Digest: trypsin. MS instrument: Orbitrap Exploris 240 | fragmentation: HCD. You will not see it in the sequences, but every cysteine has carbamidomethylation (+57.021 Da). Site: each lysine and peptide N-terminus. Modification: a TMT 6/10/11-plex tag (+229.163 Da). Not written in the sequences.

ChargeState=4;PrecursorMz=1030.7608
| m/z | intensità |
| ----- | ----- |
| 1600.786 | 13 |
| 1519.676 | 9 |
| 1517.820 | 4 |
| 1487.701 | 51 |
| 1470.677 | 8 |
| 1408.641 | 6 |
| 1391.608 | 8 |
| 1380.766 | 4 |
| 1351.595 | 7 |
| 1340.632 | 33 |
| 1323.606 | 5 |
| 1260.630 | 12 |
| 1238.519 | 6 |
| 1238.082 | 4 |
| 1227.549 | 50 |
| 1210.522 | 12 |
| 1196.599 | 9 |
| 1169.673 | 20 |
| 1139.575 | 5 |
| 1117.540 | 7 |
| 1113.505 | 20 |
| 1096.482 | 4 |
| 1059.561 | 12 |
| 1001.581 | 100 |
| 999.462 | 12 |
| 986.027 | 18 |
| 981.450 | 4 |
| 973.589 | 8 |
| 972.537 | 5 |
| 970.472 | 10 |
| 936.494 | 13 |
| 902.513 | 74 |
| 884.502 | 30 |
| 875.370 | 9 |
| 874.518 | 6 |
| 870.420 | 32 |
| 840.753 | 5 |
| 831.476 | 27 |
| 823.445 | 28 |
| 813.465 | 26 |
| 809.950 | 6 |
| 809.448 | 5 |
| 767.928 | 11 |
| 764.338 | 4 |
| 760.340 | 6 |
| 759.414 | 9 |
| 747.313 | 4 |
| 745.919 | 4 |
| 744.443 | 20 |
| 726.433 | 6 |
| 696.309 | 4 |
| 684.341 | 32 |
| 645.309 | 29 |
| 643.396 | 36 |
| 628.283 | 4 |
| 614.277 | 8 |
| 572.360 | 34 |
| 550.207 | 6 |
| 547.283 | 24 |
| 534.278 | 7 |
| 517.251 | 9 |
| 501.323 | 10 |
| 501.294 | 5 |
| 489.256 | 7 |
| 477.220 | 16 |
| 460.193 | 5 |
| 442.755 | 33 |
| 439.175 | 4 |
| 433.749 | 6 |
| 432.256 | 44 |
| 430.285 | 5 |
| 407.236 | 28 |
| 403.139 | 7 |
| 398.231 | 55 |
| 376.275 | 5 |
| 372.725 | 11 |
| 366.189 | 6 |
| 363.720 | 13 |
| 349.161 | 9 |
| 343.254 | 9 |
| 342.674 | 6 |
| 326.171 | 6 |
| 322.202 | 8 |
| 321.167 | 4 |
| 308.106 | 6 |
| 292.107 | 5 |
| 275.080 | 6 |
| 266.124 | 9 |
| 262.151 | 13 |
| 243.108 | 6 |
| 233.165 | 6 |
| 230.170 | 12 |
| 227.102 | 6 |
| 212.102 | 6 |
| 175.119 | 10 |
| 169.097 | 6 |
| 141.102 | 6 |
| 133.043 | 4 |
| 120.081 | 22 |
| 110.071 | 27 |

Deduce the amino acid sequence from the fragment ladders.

Charge 4+ and m/z 1030.7608 put the neutral mass of the precursor at 4119.014 Da.

Series: y; read from: C-terminus; start: water plus a proton (19.018):
y1 175.119: +156.101 = R
y2 262.151: +87.032 = S
y4 432.256: +170.105 = possibly A + V, or G + L/I (order not shown)
y5 547.283: +115.027 = D
y6 684.341: +137.058 = H
y7 870.420: +186.079 = W
y8 999.462: +129.042 = E
y9 1113.505: +114.043 = N
y10 1227.549: +114.044 = N
y11 1340.632: +113.083 = L/I
y12 1487.701: +147.069 = F
y13 1600.786: +113.085 = L/I
Subtract the last y ion from the whole peptide (MH+): 2519.24 = a gap, left open

b series (read from the N-terminus; start 1.007, a proton):
b1 343.254: +342.247 = L/I with the terminal +229.16
b2 430.285: +87.031 = S
b3 501.323: +71.038 = A
b4 572.360: +71.037 = A
b5 643.396: +71.036 = A
b6 744.443: +101.047 = T
b7 831.476: +87.033 = S
b8 902.513: +71.037 = A
b9 1001.581: +99.068 = V
b11 1169.673: +168.092 = possibly A + P (order not shown)
b13 1380.766: +211.093 = possibly N + P (order not shown)
b14 1517.820: +137.054 = H

Given the precursor mass, the b ion at 1517.820 and the y ion at 1600.786 break bonds that are 1002.42 apart: a gap, left open

Partial sequence: LSAAATSAV<168.092><211.093>H<1002.42>LFLNNEWHD<170.105>SR. L = Leu or Ile.

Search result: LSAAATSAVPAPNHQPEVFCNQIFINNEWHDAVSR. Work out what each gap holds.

PA accounts for the 168.092 gap (calc. 168.090).
PN accounts for the 211.093 gap (calc. 211.096).
QPEVFC[+57.0215]NQ accounts for the 1002.42 gap (calc. 1002.423).
AV accounts for the 170.105 gap (calc. 170.106).
Whole peptide: calculated 4119.022 Da, measured 4119.014.

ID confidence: high, 99%
Matched peaks:
110.071 Imm-H
120.081 Imm-F
133.043 Imm-C(cam)
141.102 int(PA-CO)
169.097 int(PA)
175.119 y1
212.102 int(PN)
227.102 int(PE)
230.170 tag ion
243.108 int(NQ)
262.151 y2
266.124 int(HQ)
275.080 int(CN)
308.106 int(FC)
326.171 int(PEV)
342.674 y6²⁺
343.254 b1
349.161 int(PNH)
403.139 int(CNQ)
430.285 b2
432.256 y4
439.175 int(WHD)
477.220 int(PNHQ)
501.323 b3
517.251 int(PAPNH)
547.283 y5
550.207 int(FCNQ)
572.360 b4
614.277 y10²⁺
643.396 b5
645.309 int(PAPNHQ)
684.341 y6
726.433 b6-H2O
744.443 b6
747.313 int(PEVFCN)
759.414 b14²⁺
813.465 b7-H2O
823.445 b15²⁺
831.476 b7
870.420 y7
874.518 a8
884.502 b8-H2O
902.513 b8
936.494 b17²⁺
973.589 a9
981.450 y8-H2O
986.027 b18²⁺
999.462 y8
1001.581 b9
1059.561 b19²⁺
1096.482 y9-NH3
1113.505 y9
1139.575 b20²⁺
1169.673 b11
1196.599 b21²⁺
1210.522 y10-NH3
1227.549 y10
1238.082 y20²⁺
1260.630 b22²⁺
1323.606 y11-NH3
1340.632 y11
1380.766 b13
1470.677 y12-NH3
1487.701 y12
1517.820 b14
1600.786 y13